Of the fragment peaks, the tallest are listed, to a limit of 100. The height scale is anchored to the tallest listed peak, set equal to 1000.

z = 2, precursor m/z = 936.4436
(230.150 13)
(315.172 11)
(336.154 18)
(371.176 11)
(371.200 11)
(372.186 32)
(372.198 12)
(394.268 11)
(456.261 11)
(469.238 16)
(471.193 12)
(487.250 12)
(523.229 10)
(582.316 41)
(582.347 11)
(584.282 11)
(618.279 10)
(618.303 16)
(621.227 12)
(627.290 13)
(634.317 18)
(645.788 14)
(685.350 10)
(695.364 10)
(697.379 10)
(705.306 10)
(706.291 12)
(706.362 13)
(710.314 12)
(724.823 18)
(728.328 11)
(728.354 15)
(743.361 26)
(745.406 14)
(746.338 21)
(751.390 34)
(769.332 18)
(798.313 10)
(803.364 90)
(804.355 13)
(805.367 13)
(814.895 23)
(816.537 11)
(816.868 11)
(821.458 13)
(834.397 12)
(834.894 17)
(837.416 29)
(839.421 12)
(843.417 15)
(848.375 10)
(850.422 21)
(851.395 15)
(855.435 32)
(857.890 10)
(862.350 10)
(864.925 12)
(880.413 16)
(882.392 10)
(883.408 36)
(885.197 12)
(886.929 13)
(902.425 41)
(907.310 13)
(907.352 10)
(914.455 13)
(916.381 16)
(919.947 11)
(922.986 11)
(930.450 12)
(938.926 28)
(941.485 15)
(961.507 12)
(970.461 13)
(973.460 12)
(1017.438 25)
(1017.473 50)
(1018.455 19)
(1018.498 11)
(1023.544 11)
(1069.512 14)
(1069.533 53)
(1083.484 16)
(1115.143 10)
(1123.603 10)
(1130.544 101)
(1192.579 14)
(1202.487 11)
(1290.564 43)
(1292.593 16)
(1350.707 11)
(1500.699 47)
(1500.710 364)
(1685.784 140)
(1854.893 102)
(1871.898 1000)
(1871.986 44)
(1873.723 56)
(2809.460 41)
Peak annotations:
* 746.338 = y7
* 803.364 = y8 +G
* 902.425 = y9 +V
* 1017.473 = y10 +D
* 1130.544 = y11 +L
* 1290.564 = y12 +C[+57.0215]
* 645.788 = y12++
* 1500.710 = y14 +PL
* 814.895 = y15++ +Q
* 1685.784 = y16 +G
* 372.186 = b4
* 469.238 = b5 +P
* 582.316 = b6 +L
* 855.435 = b8 +C[+57.0215]L
* 970.461 = b9 +D
* 1069.533 = b10 +V
* 371.200 = y4-H2O
* 728.328 = y7-H2O
* 834.397 = y16-H2O++
* 834.894 = y16-NH3++
* 837.416 = b8-H2O
* 371.176 = int(PLC[+57.0215])
Putative IDs:
1. SVGQPLC[+57.0215]LDVGENNQGGK: 99%
PTMs: carbamidomethylation on C7
Elemental formula: C76H126N24O29S
Error: -6.2 ppm
Explained intensity: 34%
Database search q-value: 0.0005
Source protein: Polypeptide N-acetylgalactosaminyltransferase 3 (Galnt3, P70419)
Protein positions: 511-528
Observed mass: 1870.873 Da

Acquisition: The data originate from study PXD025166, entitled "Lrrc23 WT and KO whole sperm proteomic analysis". Sample species: Mus musculus. Experimental condition: material: sperm; genotype: wild type; extract: urea lysate, trypsin digest. The protease used was trypsin. The mass spectrometer used for acquisition was timsTOF Pro.